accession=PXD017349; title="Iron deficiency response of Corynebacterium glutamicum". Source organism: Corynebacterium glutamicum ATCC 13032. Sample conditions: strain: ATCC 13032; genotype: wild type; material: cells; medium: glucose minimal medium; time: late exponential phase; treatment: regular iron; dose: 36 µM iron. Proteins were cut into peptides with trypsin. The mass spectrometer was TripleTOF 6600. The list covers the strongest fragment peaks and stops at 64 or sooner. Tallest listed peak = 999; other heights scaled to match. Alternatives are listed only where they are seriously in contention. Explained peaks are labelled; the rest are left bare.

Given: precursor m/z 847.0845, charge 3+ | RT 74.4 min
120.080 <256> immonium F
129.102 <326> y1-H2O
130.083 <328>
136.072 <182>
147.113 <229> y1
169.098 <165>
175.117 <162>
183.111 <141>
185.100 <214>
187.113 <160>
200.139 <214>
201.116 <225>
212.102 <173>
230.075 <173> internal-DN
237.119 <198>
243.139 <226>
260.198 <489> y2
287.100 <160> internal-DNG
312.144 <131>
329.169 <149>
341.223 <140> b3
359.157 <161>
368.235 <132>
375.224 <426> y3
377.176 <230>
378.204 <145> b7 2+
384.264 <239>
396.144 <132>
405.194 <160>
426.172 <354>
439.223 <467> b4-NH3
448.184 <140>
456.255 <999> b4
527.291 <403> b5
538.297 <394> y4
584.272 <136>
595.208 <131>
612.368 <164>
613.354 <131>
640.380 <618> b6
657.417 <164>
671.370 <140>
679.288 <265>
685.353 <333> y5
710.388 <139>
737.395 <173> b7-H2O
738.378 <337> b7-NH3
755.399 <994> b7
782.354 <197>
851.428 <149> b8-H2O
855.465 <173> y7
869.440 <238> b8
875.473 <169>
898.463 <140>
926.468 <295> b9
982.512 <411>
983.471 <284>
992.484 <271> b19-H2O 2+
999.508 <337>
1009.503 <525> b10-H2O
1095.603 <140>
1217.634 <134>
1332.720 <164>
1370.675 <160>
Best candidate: RALDALDNGTLNDNNSGLFYDLK
Assignment confidence: very strong, 99%
Mods: none
Molecular formula: C109H171N31O39
Share of listed intensity explained: 53%
Bond coverage: 13 of 22
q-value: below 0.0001
From protein: Alpha-1,4 glucan phosphorylase (Cgl1308, Q8NQW4)
Location: 707-729
Organism: Corynebacterium glutamicum
Precursor neutral mass: 2538.232 Da
Residues whose order the peaks leave open: R1-L3, T10-S16, G17-L18